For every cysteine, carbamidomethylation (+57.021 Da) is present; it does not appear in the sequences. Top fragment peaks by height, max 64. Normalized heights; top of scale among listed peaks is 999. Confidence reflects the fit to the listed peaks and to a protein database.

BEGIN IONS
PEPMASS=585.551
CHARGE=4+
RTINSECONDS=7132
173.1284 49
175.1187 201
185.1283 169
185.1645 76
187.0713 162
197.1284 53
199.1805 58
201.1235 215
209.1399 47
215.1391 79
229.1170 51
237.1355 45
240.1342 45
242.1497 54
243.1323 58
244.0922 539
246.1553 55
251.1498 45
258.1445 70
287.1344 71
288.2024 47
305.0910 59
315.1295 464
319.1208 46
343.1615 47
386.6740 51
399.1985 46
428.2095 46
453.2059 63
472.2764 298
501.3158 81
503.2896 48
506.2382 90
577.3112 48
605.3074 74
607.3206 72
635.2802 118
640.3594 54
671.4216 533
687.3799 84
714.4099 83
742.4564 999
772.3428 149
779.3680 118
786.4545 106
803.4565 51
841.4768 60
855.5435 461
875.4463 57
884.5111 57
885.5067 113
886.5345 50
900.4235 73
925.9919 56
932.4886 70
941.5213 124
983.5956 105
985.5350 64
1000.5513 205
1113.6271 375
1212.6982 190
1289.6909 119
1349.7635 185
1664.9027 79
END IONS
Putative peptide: LASGCWDSIHVIDVVERPSAK
Reliability: confident
Modifications: only the fixed ones; Elemental formula: C102H163N29O32S; Share of listed intensity explained: 22%; Taxon: Schistosoma mansoni
What each peak is: {"y6": 687.3799, "y7": 786.4545, "y8": 885.5067, "y9": 1000.5513, "y10": 1113.6271, "y11": 1212.6982, "y12": 1349.7635, "y15": 1664.9027, "y16^2": 925.9919, "b2": 185.1283, "y2-NH3": 201.1235, "internal-SGC": 305.0910}

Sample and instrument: Organism(s): Schistosoma mansoni. The sample: material: male posterior third (back end); time: adult, 45 days after mouse infection; sex: male. The sample was digested using trypsin.